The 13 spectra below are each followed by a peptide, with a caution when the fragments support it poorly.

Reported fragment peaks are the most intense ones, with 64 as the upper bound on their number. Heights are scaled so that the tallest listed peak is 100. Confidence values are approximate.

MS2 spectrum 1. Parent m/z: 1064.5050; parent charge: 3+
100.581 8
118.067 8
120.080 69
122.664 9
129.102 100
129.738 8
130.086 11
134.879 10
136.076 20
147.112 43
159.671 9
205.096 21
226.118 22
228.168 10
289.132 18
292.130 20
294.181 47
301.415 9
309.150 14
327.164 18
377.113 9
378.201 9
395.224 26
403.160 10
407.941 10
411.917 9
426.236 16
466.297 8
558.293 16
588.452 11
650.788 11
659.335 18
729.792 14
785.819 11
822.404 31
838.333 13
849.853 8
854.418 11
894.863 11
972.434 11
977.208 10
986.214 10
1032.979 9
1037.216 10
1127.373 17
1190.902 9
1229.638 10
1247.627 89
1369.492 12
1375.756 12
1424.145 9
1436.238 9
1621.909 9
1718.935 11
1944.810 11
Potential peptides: {"FGSEC(cam)KEC(cam)EKEGQFVKPQTVYTYTFK selected as M+1": "highly likely"}
Peak identities: 129.102 is y1-H2O; 1247.627 is y10; 120.080 is imm. F; 294.181 is y2; 147.112 is y1; 822.404 is y6; 395.224 is y3; 226.118 is int PQ; 205.096 is b2; 136.076 is imm. Y; 292.130 is b3; 289.132 is int C(cam)K; 327.164 is int PQT; 659.335 is y5; 426.236 is int PQTV; 558.293 is y4; 838.333 is b7; 130.086 is y1-NH3; 972.434 is b16^2+; 403.160 is b4-H2O; 1229.638 is y10-H2O; 228.168 is int VK; 377.113 is int SEC(cam); 378.201 is y3-NH3; 849.853 is b14-H2O^2+

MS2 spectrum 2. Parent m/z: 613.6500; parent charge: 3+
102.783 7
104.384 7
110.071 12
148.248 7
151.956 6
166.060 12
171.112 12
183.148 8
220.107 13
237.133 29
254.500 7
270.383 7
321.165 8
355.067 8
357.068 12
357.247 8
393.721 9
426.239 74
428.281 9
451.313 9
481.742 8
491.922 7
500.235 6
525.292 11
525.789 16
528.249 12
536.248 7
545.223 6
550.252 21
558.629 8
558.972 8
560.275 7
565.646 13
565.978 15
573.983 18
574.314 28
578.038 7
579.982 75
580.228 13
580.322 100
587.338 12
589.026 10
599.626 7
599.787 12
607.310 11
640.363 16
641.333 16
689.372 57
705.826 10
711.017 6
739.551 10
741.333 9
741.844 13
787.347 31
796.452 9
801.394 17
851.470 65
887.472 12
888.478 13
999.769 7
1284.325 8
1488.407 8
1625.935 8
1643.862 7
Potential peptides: {"VHEQFYTHGVPDAPIK selected as M+1": "more likely than not"}
Peak identities: 787.347 is b6-NH3; 237.133 is b2; 550.252 is b9^2+; 801.394 is y14^2+; 640.363 is y6; 110.071 is imm. H; 599.787 is b10^2+; 525.292 is y5-H2O; 607.310 is parent-H2O^3+; 705.826 is b12^2+; 741.333 is b13^2+; 796.452 is y8; 428.281 is y4; 357.247 is y3

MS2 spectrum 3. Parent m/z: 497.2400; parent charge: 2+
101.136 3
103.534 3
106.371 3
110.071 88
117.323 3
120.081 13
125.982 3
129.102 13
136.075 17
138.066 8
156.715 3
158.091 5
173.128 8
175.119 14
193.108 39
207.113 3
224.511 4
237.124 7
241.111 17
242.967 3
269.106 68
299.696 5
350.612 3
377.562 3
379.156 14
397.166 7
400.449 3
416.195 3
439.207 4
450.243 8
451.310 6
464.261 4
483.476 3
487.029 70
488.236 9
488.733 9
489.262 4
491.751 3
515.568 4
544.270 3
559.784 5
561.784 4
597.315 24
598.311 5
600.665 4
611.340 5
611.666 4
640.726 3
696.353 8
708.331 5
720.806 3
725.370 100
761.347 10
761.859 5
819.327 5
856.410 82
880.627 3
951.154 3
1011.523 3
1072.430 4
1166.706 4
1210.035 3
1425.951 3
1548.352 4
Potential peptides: {"HMQFFGAR": "almost certain"}
Peak identities: 725.370 is y6; 110.071 is imm. H; 856.410 is y7; 269.106 is b2; 597.315 is y5; 241.111 is a2; 175.119 is y1; 379.156 is b3-H2O; 120.081 is imm. F; 488.733 is parent-NH3^2+; 488.236 is parent-H2O^2+; 450.243 is y4; 397.166 is b3; 158.091 is y1-NH3

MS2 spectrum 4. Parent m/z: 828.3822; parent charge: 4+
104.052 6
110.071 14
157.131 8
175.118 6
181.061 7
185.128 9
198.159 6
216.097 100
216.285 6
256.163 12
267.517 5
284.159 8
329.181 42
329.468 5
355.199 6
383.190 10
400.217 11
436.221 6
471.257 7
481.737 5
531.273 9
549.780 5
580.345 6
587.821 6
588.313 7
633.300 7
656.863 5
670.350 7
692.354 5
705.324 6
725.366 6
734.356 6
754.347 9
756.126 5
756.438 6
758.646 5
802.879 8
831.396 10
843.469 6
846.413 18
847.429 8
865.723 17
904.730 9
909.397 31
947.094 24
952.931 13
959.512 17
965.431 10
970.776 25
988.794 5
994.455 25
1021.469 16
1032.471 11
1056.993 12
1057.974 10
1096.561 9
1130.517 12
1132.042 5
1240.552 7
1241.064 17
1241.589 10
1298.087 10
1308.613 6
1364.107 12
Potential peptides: {"TNLAALMDGYFAHNEGHEGGQHLNVNVMNR selected as M+1": "almost certain"}
Peak identities: 216.097 is b2; 329.181 is b3; 909.397 is y24^3+; 970.776 is y26^3+; 994.455 is y27^3+; 947.094 is y25^3+; 846.413 is y7; 865.723 is y23^3+; 1241.064 is y22^2+ iso1; 959.512 is y8; 1021.469 is y18^2+; 110.071 is imm. H; 952.931 is y17^2+; 256.163 is int LAA; 1056.993 is y19^2+; 1130.517 is y20^2+; 400.217 is b4; 1032.471 is b10-H2O; 831.396 is y15^2+; 1298.087 is y23^2+; 383.190 is b4-NH3; 185.128 is int LA; 1096.561 is y9; 157.131 is int LA-CO; 802.879 is y14^2+; 1240.552 is y22^2+; 471.257 is b5; 175.118 is y1; 104.052 is imm. M; 734.356 is y13^2+; 725.366 is y13-H2O^2+

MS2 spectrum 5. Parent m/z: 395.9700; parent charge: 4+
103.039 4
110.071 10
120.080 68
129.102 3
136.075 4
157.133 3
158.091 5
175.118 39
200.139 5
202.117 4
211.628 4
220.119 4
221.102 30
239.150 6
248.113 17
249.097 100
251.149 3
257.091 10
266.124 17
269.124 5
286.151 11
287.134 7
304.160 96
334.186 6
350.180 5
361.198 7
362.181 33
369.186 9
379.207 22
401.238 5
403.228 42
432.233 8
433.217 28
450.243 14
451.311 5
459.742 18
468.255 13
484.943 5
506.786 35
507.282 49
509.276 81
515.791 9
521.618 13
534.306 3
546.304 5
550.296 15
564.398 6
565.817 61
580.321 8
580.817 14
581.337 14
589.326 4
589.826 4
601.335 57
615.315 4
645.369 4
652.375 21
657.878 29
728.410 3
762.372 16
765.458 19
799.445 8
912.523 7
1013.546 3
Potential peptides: {"QHIALVRPDFVER selected as M+1": "almost certain"}
Peak identities: 249.097 is b2-NH3; 304.160 is y2; 509.276 is y8^2+; 120.080 is imm. F; 565.817 is y9^2+; 601.335 is y10^2+; 507.282 is b9-NH3^2+; 403.228 is y3; 175.118 is y1; 506.786 is b9-H2O^2+; 362.181 is b3-NH3; 657.878 is y11^2+; 433.217 is b4-NH3; 379.207 is b3; 459.742 is y7^2+; 248.113 is b2-H2O; 266.124 is b2; 762.372 is y6; 550.296 is y4; 450.243 is b4; 580.817 is b10-NH3^2+; 468.255 is int VRPD; 286.151 is y2-H2O; 110.071 is imm. H; 515.791 is b9^2+; 369.186 is int RPD; 580.321 is b10-H2O^2+; 432.233 is b4-H2O; 361.198 is b3-H2O; 287.134 is y2-NH3; 546.304 is b5-NH3; 401.238 is b7-NH3^2+; 158.091 is y1-NH3; 589.826 is b10^2+ iso1; 589.326 is b10^2+; 202.117 is y3^2+; 645.369 is b6-NH3; 1013.546 is b9-NH3; 251.149 is int HI

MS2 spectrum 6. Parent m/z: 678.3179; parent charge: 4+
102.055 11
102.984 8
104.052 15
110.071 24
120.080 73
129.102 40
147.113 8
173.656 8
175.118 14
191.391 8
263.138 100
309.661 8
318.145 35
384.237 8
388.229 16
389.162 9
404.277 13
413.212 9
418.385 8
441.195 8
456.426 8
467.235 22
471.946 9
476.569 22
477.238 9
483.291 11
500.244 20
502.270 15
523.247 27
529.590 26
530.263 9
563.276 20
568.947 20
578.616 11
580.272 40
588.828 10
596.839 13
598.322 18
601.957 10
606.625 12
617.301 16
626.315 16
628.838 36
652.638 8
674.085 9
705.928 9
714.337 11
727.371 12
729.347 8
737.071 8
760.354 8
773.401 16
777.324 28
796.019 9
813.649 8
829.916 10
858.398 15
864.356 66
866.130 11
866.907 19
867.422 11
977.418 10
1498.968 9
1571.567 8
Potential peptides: {"NRDGIFGIKEC(cam)HASFLSC(cam)DNGVGR selected as M+1": "highly likely"}
Peak identities: 120.080 is imm. F; 864.356 is y8; 777.324 is y7; 110.071 is imm. H; 476.569 is b12^3+; 500.244 is b13^3+; 866.907 is b15^2+; 617.301 is y6; 388.229 is y4; 502.270 is y5; 858.398 is b15-NH3^2+; 175.118 is y1; 714.337 is b12^2+; 102.055 is imm. E; 389.162 is y7^2+; 760.354 is b7

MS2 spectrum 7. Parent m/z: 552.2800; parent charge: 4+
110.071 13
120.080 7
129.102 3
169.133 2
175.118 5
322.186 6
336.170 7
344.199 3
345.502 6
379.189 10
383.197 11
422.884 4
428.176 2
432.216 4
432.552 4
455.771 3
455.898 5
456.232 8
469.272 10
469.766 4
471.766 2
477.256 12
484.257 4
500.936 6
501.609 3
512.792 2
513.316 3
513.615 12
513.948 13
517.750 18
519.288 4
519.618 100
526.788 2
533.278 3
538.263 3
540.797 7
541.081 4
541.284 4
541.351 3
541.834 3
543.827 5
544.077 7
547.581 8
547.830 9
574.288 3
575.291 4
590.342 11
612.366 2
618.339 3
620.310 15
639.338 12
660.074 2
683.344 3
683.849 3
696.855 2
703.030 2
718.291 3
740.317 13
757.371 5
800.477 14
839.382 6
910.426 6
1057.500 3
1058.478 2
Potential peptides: {"RRNEM(ox)PPHLFAVSDEAYR selected as M+2": "about even", "RRNEMP(ox)PHLFAVSDEAYR selected as M+2": "less likely", "RRNEMPP(ox)HLFAVSDEAYR selected as M+2": "less likely"}
Peak identities under the best match: 517.750 is b8^2+; 740.317 is y6; 110.071 is imm. H; 383.197 is b9^3+; 456.232 is b11^3+ iso1; 120.080 is imm. F; 910.426 is y8; 839.382 is y7; 345.502 is b8^3+; 175.118 is y1; 455.898 is b11^3+; 432.552 is b10^3+ iso1; 432.216 is b10^3+; 538.263 is y4; 683.849 is b11^2+ iso1; 574.288 is b9^2+; 1057.500 is y9; 683.344 is b11^2+

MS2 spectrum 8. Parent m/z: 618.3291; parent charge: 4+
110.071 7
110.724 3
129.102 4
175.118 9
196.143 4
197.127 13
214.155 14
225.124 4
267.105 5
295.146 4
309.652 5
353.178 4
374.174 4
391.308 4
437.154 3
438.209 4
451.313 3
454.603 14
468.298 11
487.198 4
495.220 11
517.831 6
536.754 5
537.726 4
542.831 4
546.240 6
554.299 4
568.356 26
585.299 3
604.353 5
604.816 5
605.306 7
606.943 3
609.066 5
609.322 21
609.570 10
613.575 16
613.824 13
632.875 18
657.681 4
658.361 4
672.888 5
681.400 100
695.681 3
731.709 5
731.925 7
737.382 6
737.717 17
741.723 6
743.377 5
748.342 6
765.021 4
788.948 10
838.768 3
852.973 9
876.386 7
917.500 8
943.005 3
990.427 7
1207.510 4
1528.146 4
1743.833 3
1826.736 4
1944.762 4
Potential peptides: {"QIQEHEQNTPETVHLIARAVR selected as M+1": "highly likely", "Q(deam)IQEHEQNTPETVHLIARAVR": "less likely"}
Peak identities under the best match: 681.400 is y12^2+; 568.356 is y10^2+; 632.875 is y11^2+; 613.575 is parent-H2O^4+; 454.603 is y12^3+; 214.155 is a2; 613.824 is parent-NH3^4+; 468.298 is y8^2+; 495.220 is b8-H2O^2+; 788.948 is y14^2+; 852.973 is y15^2+; 175.118 is y1; 917.500 is y16^2+; 876.386 is b7-NH3; 990.427 is b8-NH3; 110.071 is imm. H; 731.925 is y13^2+; 517.831 is y9^2+; 546.240 is b9-NH3^2+; 267.105 is int EH; 672.888 is y12-NH3^2+; 309.652 is b5-H2O^2+; 743.377 is y19^3+; 657.681 is y17^3+; 438.209 is b7-H2O^2+; 225.124 is b2-NH3; 374.174 is b6-H2O^2+; 353.178 is b3-NH3

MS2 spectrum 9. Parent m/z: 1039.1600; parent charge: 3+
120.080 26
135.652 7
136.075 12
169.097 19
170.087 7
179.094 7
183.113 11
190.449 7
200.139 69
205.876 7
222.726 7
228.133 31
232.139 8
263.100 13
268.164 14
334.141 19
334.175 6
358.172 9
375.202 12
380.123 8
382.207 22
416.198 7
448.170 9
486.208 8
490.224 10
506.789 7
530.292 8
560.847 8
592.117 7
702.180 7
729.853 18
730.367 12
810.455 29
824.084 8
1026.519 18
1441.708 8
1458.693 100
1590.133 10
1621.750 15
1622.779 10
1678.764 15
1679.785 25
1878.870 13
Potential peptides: {"NLFDAMPAVNYSLGYPGYDTDTHNILGR selected as M+1": "highly likely", "NLFDAMPAVN(deam)YSLGYPGYDTDTHNILGR": "less likely"}
Peak identities under the best match: 1458.693 is y13; 200.139 is a2; 228.133 is b2; 810.455 is y7; 120.080 is imm. F; 382.207 is int PAVN; 169.097 is int PA; 1026.519 is y9; 729.853 is y13^2+; 1621.750 is y14; 1678.764 is y15; 268.164 is int PAV; 1878.870 is y17; 263.100 is int FD; 375.202 is b3; 136.075 is imm. Y; 490.224 is b4; 358.172 is b3-NH3; 232.139 is y2; 334.175 is int LGY

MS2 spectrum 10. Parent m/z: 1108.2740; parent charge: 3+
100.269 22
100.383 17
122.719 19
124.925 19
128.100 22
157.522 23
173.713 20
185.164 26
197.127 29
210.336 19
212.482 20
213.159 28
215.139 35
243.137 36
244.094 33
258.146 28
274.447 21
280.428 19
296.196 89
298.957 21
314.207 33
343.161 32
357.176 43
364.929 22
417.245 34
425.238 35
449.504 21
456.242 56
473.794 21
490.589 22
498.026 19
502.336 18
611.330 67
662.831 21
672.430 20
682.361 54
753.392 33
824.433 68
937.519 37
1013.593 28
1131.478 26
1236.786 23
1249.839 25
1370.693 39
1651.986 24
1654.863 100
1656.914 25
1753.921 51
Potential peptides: {"LTVLESLSGIVDQLVVGGGIANTFIAAAGHNVGK selected as M+2": "more likely than not", "LTVLESLSGIVDQ(deam)LVVGGGIANTFIAAAGHNVGK selected as M+1": "less likely"}
Peak identities under the best match: 1654.863 is y18; 296.196 is b3-H2O; 824.433 is y9; 611.330 is y6; 456.242 is int IVDQ; 682.361 is y7; 1753.921 is y19; 357.176 is int DQL; 1370.693 is y14; 937.519 is y10; 215.139 is b2; 417.245 is y4; 314.207 is b3; 244.094 is int DQ; 753.392 is y8; 343.161 is int VDQ; 197.127 is b2-H2O; 213.159 is int VL; 1013.593 is b10; 258.146 is int LSG; 185.164 is int VL-CO

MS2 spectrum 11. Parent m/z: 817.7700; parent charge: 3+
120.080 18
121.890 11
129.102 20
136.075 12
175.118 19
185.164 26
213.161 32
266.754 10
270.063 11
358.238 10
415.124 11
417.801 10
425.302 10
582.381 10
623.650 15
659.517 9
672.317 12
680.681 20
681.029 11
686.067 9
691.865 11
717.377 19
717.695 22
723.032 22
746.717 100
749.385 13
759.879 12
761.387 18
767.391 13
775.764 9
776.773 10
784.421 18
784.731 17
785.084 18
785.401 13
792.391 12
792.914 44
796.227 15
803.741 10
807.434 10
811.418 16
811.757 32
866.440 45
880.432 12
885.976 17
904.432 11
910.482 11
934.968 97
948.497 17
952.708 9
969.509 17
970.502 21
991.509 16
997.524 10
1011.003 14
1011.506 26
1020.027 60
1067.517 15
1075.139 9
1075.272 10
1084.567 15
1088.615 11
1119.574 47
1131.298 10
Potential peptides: {"VLAQGIHFSASNAAFLYETVRR selected as M+1": "highly likely"}
Peak identities: 746.717 is y20^3+; 934.968 is y16^2+; 1020.027 is y18^2+; 1119.574 is y20^2+; 866.440 is y15^2+; 792.914 is y14^2+; 811.757 is parent-NH3^3+; 213.161 is b2; 1011.506 is y18-NH3^2+; 185.164 is a2; 723.032 is y19^3+; 175.118 is y1; 120.080 is imm. F; 991.509 is y17^2+; 811.418 is parent-H2O^3+; 1011.003 is b19^2+; 749.385 is y13^2+; 136.075 is imm. Y

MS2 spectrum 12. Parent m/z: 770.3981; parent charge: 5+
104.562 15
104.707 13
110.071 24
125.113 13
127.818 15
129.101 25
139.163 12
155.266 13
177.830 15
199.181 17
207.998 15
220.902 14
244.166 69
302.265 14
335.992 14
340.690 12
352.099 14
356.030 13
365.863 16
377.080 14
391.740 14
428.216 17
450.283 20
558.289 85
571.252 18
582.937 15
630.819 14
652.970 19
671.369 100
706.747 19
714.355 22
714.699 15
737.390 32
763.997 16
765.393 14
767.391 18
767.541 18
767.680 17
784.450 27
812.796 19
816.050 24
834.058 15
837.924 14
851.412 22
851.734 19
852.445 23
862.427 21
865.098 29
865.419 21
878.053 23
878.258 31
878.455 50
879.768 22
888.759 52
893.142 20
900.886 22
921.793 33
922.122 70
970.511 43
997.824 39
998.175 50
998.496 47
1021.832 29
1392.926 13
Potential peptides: {"AKHLFTSESVSEGHPDKIADQISDAVLDAILAQDPK selected as M+2": "highly likely"}
Peak identities: 671.369 is y6; 558.289 is y5; 922.122 is b26^3+ iso1; 244.166 is y2; 888.759 is b25^3+; 970.511 is y9; 997.824 is b28^3+; 921.793 is b26^3+; 865.098 is b24^3+; 784.450 is y7; 129.101 is y1-H2O; 110.071 is imm. H; 450.283 is b4; 428.216 is int IADQ

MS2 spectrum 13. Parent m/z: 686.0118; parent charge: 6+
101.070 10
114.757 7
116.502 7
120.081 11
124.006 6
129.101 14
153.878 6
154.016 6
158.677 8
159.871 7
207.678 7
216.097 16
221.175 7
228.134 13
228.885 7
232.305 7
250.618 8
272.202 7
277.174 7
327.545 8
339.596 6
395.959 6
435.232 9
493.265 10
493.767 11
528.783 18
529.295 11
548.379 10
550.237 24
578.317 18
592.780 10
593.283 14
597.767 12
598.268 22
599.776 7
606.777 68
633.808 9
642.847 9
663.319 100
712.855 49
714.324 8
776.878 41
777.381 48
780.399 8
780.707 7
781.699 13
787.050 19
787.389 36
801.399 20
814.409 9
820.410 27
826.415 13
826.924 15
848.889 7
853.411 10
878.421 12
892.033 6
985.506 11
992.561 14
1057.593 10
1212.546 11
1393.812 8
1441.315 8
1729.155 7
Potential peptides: {"MMHTRPEESLLVQVVSQMEKETN(deam)QQVAALTHQM(ox)IR selected as M+1": "about even", "MMHTRPEESLLVQVVSQMEKETNQQ(deam)VAALTHQM(ox)IR selected as M+1": "less likely", "MMHTRPEESLLVQVVSQMEKETNQQVAALTHQM(ox)IR selected as M+2": "less likely", "MMHTRPEESLLVQVVSQMEKETNQ(deam)QVAALTHQM(ox)IR selected as M+1": "less likely"}
Peak identities under the best match: 663.319 is b11^2+; 606.777 is b10^2+; 712.855 is b12^2+; 777.381 is b13^2+ iso1; 776.878 is b13^2+; 787.389 is y20^3+; 820.410 is y21^3+; 550.237 is b9^2+; 598.268 is b10-NH3^2+; 801.399 is y6; 528.783 is y9^2+; 578.317 is y10^2+; 216.097 is int SQ; 826.924 is b14^2+ iso1; 992.561 is y9-CH4SO; 228.134 is int VQ; 826.415 is b14^2+; 597.767 is b10-H2O^2+; 1212.546 is b10; 985.506 is y8; 493.767 is y8^2+ iso1; 101.070 is imm. Q; 493.265 is y8^2+; 435.232 is y3; 814.409 is y14^2+

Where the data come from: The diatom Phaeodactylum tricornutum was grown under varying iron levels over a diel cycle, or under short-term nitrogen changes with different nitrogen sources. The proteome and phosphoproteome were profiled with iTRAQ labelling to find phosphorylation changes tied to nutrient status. The enzyme used for digestion was trypsin. Instrument: LTQ Orbitrap Velos.